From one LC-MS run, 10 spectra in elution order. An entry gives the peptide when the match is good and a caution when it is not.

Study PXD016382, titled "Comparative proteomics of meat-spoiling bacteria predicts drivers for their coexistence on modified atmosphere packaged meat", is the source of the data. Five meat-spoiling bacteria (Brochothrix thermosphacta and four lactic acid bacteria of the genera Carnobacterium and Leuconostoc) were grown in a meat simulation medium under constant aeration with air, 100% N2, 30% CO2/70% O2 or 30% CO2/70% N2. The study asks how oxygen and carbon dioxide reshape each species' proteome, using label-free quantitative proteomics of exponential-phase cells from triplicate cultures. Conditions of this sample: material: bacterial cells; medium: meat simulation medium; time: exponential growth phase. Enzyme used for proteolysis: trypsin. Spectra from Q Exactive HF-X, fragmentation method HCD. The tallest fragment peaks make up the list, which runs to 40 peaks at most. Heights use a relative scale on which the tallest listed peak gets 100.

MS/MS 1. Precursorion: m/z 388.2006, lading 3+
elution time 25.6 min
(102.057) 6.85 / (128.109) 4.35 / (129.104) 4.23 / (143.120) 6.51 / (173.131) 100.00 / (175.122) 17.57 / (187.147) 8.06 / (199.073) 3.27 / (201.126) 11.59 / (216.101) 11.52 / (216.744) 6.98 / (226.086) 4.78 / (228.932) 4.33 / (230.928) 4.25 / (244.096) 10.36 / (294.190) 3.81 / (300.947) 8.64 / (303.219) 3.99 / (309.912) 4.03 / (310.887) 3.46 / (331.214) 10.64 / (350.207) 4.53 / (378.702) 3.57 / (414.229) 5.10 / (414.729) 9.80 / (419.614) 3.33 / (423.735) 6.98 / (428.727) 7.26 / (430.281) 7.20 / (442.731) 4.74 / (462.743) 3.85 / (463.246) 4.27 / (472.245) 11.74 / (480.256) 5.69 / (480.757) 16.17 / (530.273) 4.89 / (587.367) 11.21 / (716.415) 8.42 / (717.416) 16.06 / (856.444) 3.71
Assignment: TLHM[Oxidation]SM[Oxidation]VGVR (high)
Explained intensity: 12% | Backbone bonds with an ion: 3 of 9 | Protein's organism: Brochothrix thermosphacta
Annotation: 175.122 -> y1, 331.214 -> y3, 187.147 -> a2, 430.281 -> y4

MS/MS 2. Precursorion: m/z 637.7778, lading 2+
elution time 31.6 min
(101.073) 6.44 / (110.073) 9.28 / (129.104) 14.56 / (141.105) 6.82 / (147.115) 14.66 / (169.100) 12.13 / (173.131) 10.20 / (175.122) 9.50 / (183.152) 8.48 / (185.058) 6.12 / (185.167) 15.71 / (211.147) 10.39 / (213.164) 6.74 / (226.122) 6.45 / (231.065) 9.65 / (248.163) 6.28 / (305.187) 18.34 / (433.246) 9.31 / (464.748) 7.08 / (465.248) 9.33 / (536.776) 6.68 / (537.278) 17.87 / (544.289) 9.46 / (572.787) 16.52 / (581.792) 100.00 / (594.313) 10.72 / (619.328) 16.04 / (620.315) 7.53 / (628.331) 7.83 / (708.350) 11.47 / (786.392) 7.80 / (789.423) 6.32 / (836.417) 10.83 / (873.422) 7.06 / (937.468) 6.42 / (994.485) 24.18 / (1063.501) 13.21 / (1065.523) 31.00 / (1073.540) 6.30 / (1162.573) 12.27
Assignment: DDGNSFSNYQK (high)
Explained intensity: 7% | Backbone bonds with an ion: 4 of 10 | Protein's organism: Brochothrix thermosphacta
Annotation: 147.115 -> y1, 231.065 -> b2, 786.392 -> y6, 873.422 -> y7

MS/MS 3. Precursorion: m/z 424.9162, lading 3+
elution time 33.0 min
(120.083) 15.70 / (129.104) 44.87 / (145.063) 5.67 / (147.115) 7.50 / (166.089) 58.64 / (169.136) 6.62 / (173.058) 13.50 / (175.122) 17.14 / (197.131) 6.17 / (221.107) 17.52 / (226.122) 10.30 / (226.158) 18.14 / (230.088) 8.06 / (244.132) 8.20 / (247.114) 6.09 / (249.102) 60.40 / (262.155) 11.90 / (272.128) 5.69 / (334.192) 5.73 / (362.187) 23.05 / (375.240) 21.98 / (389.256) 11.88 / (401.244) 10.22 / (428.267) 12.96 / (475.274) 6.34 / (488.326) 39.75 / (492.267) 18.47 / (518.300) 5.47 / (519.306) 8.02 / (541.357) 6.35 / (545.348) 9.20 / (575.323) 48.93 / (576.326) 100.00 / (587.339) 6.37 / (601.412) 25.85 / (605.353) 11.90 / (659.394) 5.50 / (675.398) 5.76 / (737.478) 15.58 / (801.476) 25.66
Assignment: VM[Oxidation]PKPVIAM[Oxidation]VR (high)
Explained intensity: 18% | Backbone bonds with an ion: 6 of 10 | Protein's organism: Brochothrix thermosphacta
Annotation: 801.476 -> y7, 492.267 -> y4, 175.122 -> y1, 737.478 -> y7-CH4SO, 428.267 -> y4-CH4SO, 605.353 -> y5, 401.244 -> y7²⁺, 587.339 -> y10²⁺, 541.357 -> y5-CH4SO, 247.114 -> b2

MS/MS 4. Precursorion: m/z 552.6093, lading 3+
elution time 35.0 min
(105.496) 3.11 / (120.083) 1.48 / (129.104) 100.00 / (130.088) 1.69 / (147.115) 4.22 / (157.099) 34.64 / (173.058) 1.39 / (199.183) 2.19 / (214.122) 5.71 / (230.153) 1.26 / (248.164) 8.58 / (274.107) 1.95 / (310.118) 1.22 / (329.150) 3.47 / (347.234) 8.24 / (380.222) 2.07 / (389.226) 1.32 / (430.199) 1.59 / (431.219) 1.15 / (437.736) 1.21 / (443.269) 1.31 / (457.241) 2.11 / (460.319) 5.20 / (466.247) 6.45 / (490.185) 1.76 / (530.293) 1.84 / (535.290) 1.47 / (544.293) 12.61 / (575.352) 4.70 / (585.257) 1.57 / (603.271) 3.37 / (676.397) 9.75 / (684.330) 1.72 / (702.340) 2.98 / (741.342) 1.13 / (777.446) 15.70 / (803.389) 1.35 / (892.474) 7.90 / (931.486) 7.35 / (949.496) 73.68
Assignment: IIDGHVEMC[Carbamidomethyl]ASPAQK (low)
Annotation: 147.115 -> y1, 199.183 -> a2, 530.293 -> y5, 130.088 -> y1-NH3, 443.269 -> y4

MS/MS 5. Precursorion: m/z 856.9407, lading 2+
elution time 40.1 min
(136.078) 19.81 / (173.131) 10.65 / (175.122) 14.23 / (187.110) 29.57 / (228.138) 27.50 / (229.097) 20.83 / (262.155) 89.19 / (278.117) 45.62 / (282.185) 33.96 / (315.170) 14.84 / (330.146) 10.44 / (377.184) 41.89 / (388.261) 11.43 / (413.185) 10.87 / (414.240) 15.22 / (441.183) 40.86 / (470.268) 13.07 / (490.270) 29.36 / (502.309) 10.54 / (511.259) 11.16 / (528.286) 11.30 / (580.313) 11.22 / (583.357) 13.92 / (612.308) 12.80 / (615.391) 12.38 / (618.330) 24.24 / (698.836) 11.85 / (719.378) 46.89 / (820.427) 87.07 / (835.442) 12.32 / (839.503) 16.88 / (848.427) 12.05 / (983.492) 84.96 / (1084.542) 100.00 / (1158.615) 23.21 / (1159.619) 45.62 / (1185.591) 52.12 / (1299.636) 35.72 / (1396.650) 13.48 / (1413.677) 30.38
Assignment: VSINNTTYTTQIDSR (very high)
Explained intensity: 76% | Backbone bonds with an ion: 13 of 14
Annotation: 1084.542 -> y9, 262.155 -> y2, 820.427 -> y7, 983.492 -> y8, 1185.591 -> y10, 719.378 -> y6, 377.184 -> y3, 1299.636 -> y11, 282.185 -> b3-H2O, 1413.677 -> y12, 187.110 -> b2, 490.270 -> y4, 228.138 -> internal-IN, 618.330 -> y5, 229.097 -> internal-NN, 136.078 -> immonium Y, 414.240 -> b4, 315.170 -> internal-SIN, 175.122 -> y1, 1396.650 -> y12-NH3, 612.308 -> b6-NH3, 848.427 -> parent-NH3²⁺, 698.836 -> y12-NH3²⁺, 528.286 -> b5, 511.259 -> b5-NH3, 330.146 -> internal-NNT

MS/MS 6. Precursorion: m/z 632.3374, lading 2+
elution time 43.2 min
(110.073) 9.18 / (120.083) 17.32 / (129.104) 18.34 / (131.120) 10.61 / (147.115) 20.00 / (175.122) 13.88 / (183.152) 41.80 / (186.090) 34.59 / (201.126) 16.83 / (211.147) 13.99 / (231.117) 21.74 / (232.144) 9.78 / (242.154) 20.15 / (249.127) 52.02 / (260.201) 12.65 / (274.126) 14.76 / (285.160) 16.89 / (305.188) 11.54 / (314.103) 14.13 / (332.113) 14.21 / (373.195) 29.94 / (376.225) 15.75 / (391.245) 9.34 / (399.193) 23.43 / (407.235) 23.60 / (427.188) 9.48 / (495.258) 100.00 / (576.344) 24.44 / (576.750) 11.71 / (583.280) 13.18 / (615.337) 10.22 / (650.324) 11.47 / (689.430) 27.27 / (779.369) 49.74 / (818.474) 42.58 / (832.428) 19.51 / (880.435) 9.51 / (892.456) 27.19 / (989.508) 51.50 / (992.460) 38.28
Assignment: ESDIELTVAGTK via the M+1 peak (high)
Explained intensity: 21% | Backbone bonds with an ion: 7 of 11
Annotation: 818.474 -> y8, 689.430 -> y7, 576.344 -> y6, 147.115 -> y1, 129.104 -> y1-H2O, 376.225 -> y4, 332.113 -> b3, 314.103 -> b3-H2O, 305.188 -> y3, 427.188 -> b4-H2O

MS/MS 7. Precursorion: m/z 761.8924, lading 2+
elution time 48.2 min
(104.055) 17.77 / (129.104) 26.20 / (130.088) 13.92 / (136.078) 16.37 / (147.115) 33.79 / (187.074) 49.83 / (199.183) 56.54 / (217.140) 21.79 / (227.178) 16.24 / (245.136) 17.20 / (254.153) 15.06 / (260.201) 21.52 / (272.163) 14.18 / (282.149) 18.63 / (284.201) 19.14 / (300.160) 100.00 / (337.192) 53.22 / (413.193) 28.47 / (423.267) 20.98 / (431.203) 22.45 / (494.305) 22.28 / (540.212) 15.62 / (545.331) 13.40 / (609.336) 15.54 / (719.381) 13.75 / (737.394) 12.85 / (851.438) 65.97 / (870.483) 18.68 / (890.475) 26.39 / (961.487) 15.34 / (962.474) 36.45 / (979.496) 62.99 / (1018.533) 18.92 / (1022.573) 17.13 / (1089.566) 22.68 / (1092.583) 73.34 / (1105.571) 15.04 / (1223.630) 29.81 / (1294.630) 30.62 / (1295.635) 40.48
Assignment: EGLMLQNQDAYLK (very high)
Explained intensity: 67% | Backbone bonds with an ion: 11 of 12 | Protein's organism: Brochothrix thermosphacta
Annotation: 300.160 -> b3, 1092.583 -> y9, 851.438 -> y7, 979.496 -> y8, 187.074 -> b2, 962.474 -> y8-NH3, 147.115 -> y1, 1223.630 -> y10, 413.193 -> b4-H2O, 129.104 -> y1-H2O, 431.203 -> b4, 494.305 -> y4, 217.140 -> internal-LM-CO, 260.201 -> y2, 423.267 -> y3, 282.149 -> b3-H2O, 104.055 -> immonium M, 245.136 -> internal-LM, 136.078 -> immonium Y, 609.336 -> y5, 961.487 -> y8-H2O, 272.163 -> a3, 130.088 -> y1-NH3, 719.381 -> y6-H2O, 737.394 -> y6

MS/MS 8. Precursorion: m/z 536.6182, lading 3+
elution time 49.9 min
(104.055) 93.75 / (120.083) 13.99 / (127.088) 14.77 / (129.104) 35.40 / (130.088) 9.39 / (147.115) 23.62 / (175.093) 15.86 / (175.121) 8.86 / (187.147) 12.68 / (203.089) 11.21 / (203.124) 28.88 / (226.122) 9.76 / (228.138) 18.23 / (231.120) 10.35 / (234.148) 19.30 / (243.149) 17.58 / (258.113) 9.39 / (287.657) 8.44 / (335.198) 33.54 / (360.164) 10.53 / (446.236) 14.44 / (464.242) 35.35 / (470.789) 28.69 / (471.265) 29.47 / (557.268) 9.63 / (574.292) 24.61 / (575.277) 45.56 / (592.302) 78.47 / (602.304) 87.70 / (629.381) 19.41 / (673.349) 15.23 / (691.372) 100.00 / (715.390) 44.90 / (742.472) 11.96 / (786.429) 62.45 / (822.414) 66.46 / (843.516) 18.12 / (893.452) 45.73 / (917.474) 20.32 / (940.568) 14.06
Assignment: NKLDMLAMVQETSK (very high)
Explained intensity: 85% | Backbone bonds with an ion: 11 of 13
Annotation: 691.372 -> y6, 104.055 -> immonium M, 602.304 -> b5, 592.302 -> y5, 822.414 -> y7, 786.429 -> b7, 893.452 -> y8, 575.277 -> y5-NH3, 715.390 -> b6, 129.104 -> y1-H2O, 464.242 -> y4, 335.198 -> y3, 471.265 -> b4, 203.124 -> internal-MV-CO, 574.292 -> y5-H2O, 147.115 -> y1, 917.474 -> b8, 234.148 -> y2, 228.138 -> internal-VQ, 243.149 -> b2, 175.093 -> internal-AM-CO, 446.236 -> y4-H2O, 203.089 -> internal-AM, 360.164 -> internal-LDM, 231.120 -> internal-MV, 226.122 -> b2-NH3, 258.113 -> internal-QE, 130.088 -> y1-NH3

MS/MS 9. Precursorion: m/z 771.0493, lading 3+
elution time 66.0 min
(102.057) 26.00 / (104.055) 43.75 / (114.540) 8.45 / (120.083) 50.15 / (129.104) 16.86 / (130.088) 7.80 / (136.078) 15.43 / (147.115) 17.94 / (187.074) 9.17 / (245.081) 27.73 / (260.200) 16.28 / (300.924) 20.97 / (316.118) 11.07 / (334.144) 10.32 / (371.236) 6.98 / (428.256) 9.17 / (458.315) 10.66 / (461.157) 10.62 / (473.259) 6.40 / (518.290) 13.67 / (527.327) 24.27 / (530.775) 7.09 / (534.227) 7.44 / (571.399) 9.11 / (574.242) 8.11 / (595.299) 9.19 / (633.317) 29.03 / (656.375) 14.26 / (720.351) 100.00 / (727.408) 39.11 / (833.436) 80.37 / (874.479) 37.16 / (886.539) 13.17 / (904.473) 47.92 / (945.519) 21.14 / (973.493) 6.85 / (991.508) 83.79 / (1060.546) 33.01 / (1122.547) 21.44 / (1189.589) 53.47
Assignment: KADLVEAFADEMSALSDEELK (very high)
Explained intensity: 91% | Backbone bonds with an ion: 16 of 20 | Protein's organism: Brochothrix thermosphacta
Annotation: 720.351 -> y6, 991.508 -> y9, 833.436 -> y7, 1189.589 -> b11, 120.083 -> immonium F, 904.473 -> y8, 104.055 -> immonium M, 727.408 -> b7, 874.479 -> b8, 1060.546 -> b10, 633.317 -> y5, 245.081 -> internal-DE, 102.057 -> immonium E, 527.327 -> b5, 1122.547 -> y10, 945.519 -> b9, 147.115 -> y1, 129.104 -> y1-H2O, 260.200 -> y2, 656.375 -> b6, 518.290 -> y4, 316.118 -> internal-ADE, 461.157 -> internal-SDEE, 334.144 -> internal-FAD, 595.299 -> b11²⁺, 428.256 -> b4, 187.074 -> internal-AD, 130.088 -> y1-NH3, 530.775 -> b10²⁺, 371.236 -> y3-H2O, 973.493 -> y9-H2O, 473.259 -> b9²⁺

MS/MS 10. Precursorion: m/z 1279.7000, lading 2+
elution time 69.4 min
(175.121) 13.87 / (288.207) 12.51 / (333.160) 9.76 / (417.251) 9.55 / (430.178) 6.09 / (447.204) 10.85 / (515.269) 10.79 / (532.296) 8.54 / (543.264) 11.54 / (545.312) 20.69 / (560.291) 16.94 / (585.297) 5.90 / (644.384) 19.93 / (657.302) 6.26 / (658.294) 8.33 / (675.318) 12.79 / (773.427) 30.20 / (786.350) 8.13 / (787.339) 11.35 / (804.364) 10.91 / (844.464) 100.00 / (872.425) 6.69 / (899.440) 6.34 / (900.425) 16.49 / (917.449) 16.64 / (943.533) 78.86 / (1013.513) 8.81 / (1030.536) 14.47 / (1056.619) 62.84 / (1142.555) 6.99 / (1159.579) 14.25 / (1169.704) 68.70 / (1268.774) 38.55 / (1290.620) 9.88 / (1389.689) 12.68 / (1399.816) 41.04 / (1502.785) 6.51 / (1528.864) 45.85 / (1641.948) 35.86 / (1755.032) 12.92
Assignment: FGQNLDELLEMVLLVAEVQELR (very high)
Explained intensity: 97% | Backbone bonds with an ion: 19 of 21 | Protein's organism: Brochothrix thermosphacta
Annotation: 844.464 -> y7, 943.533 -> y8, 1169.704 -> y10, 1056.619 -> y9, 1528.864 -> y13, 1399.816 -> y12, 1268.774 -> y11, 1641.948 -> y14, 773.427 -> y6, 545.312 -> y4, 644.384 -> y5, 560.291 -> b5, 917.449 -> b8, 900.425 -> b8-NH3, 1030.536 -> b9, 1159.579 -> b10, 175.121 -> y1, 1755.032 -> y15, 675.318 -> b6, 1389.689 -> b12, 288.207 -> y2, 543.264 -> b5-NH3, 787.339 -> b7-NH3, 804.364 -> b7, 447.204 -> b4, 1290.620 -> b11, 333.160 -> b3, 417.251 -> y3, 1013.513 -> b9-NH3, 532.296 -> a5, 658.294 -> b6-NH3, 786.350 -> b7-H2O, 1142.555 -> b10-NH3, 1502.785 -> b13, 899.440 -> b8-H2O, 657.302 -> b6-H2O, 430.178 -> b4-NH3